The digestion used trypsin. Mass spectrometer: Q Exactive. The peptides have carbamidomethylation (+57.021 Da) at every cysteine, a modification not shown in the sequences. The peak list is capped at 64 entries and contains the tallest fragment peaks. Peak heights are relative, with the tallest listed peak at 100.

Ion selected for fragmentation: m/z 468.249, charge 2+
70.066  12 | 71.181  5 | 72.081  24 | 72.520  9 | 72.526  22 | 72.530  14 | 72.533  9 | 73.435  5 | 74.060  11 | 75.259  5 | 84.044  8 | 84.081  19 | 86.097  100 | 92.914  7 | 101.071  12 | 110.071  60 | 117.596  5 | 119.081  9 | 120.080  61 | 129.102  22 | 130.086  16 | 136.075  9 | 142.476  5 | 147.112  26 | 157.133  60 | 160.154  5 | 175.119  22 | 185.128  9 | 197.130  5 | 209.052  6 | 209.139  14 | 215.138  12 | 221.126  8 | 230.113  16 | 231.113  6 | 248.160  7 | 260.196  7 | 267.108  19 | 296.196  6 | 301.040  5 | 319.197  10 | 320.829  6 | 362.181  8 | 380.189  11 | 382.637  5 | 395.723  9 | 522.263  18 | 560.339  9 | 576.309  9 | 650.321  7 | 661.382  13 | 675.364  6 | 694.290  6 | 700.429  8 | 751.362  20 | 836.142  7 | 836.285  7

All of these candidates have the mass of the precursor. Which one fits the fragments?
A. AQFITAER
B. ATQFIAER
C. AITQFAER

Answer: C (AITQFAER). b and y ions matched to peaks: 1 for A, 1 for B and 5 for C.

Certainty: good
Labelled peaks: 86.097 imm. L/I | 120.080 imm. F | 157.133 a2+ | 175.119 y1+ | 751.362 y6+ | 522.263 y4+ | 101.071 imm. Q | 74.060 imm. T | 185.128 b2+ | 84.044 imm. E-H2O | 650.321 y5+